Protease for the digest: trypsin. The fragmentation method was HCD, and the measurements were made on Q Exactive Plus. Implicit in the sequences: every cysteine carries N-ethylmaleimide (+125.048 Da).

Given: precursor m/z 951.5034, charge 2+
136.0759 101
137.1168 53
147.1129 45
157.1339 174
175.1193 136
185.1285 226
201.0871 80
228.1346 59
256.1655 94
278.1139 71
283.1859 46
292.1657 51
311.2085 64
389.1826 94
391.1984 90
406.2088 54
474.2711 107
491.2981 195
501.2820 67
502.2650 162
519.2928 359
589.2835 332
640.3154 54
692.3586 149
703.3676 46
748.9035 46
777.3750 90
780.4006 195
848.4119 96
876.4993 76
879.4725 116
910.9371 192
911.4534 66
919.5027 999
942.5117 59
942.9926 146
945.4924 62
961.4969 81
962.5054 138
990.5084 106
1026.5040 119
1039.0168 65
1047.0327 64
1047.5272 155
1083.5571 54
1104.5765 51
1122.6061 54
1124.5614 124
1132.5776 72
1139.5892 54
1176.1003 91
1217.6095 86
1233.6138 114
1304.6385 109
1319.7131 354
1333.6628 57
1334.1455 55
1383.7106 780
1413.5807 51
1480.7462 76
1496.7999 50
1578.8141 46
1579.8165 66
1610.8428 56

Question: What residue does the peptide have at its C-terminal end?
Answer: The residue is arginine (R).

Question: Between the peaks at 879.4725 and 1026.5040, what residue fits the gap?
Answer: The two peaks differ by 147.0315; this matches methionine (M) with oxidation, residue mass 147.0354.

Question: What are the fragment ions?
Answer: 175.1193: y1; 780.4006: y8; 879.4725: y9; 1026.5040: y10; 1139.5892: y11; 1383.7106: y13; 692.3586: y13 2+; 1496.7999: y14; 748.9035: y14 2+; 1610.8428: y15; 292.1657: b2; 406.2088: b3; 519.2928: b4; 876.4993: b7; 1122.6061: b9; 962.5054: y10-CH4SO; 1319.7131: y13-CH4SO; 389.1826: b3-NH3; 501.2820: b4-H2O; 502.2650: b4-NH3; 1333.6628: b13-NH3; 491.2981: a4; 919.5027: prec-CH4SO 2+; 942.9926: prec-NH3 2+; 278.1139: internal-GGY; 391.1984: internal-YNL; 136.0759: Imm-Y

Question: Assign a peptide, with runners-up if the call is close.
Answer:
1. KYNLPFLM(ox)VGGGGYTIR 99%